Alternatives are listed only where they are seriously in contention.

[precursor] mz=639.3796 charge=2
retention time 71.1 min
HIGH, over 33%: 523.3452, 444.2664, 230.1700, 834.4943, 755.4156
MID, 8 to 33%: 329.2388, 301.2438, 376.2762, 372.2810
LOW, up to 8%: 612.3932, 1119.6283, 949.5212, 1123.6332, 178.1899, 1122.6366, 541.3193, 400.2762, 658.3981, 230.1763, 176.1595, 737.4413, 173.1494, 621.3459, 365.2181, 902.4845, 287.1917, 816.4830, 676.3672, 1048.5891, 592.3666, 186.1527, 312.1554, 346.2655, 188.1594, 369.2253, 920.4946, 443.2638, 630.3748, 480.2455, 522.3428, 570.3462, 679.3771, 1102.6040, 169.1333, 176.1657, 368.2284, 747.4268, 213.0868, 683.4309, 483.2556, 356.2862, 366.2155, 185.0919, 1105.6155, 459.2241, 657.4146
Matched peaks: 376.2762 -> y(1)+ +K[+229.1629], 523.3452 -> y(2)+ +F, 949.5212 -> y(6)+, 329.2388 -> b(1)+ +[+229.1629]-V, 400.2762 -> b(2)+ +A, 755.4156 -> b(5)+ +PEE, 902.4845 -> b(6)+ +F, 301.2438 -> a(1)+, 372.2810 -> a(2)+, 630.3748 -> precursor-H2O++, 230.1700 -> whole tag
Proposed peptide: [+229.1629]-VAPEEFK[+229.1629], favoured

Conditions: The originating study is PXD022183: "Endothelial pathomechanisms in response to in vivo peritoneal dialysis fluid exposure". The sample comes from Homo sapiens. The enzyme used for digestion was trypsin. Fragment spectra were generated by HCD and measured on Q Exactive.